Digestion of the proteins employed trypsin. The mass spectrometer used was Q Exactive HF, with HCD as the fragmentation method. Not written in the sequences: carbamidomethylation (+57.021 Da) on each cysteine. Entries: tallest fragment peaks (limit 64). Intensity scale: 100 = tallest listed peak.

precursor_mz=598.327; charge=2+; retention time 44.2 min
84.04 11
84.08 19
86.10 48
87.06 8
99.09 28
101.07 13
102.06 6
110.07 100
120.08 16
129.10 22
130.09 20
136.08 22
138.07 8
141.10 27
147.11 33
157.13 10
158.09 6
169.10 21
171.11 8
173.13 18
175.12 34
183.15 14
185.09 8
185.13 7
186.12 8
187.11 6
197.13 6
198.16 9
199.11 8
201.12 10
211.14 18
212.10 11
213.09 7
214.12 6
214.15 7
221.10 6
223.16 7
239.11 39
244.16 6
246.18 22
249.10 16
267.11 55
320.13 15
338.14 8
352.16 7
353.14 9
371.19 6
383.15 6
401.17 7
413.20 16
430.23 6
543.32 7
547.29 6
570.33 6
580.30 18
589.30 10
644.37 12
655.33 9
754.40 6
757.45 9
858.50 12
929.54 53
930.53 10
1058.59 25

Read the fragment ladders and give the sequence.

The 2+ precursor at m/z 598.327 corresponds to a neutral mass of 1194.639 Da.

Start at 19.018 (water plus a proton) and follow the y series from the C-terminus:
y1 175.12: +156.10 = R
y? 543.32: +368.20 = an unresolved gap
y? 644.37: +101.05 = T
y? 757.45: +113.08 = L/I
y? 858.50: +101.05 = T
y? 929.54: +71.04 = A
y? 1058.59: +129.05 = E
Going from the last y ion to the whole peptide (MH+): 137.06 = H

b ladder (N-terminus first), start = proton (1.007):
b2 267.11: +266.10 = a gap, perhaps E + H
b3 338.14: +71.03 = A

Together the steps give HEATLT[368.20 Da]R, with each open stretch written as its mass. Mass does not tell L from I, so L stands for either.

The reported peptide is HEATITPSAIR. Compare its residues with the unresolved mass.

368.20 Da is PSAI, whose residues add up to 368.206.
Its calculated mass is 1194.636 Da, and the precursor gives 1194.639.

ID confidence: 99%
Explained peaks: 175.12 -> y1, 543.32 -> y5, 644.37 -> y6, 757.45 -> y7, 858.50 -> y8, 929.54 -> y9, 1058.59 -> y10, 267.11 -> b2, 338.14 -> b3, 158.09 -> y1-NH3, 249.10 -> b2-H2O, 320.13 -> b3-H2O, 239.11 -> a2, 157.13 -> internal-AI-CO, 171.11 -> internal-TP-CO, 185.09 -> internal-PS, 185.13 -> internal-AI, 199.11 -> internal-TP, 84.04 -> Imm-E-H2O, 86.10 -> Imm-L/I, 102.06 -> Imm-E, 110.07 -> Imm-H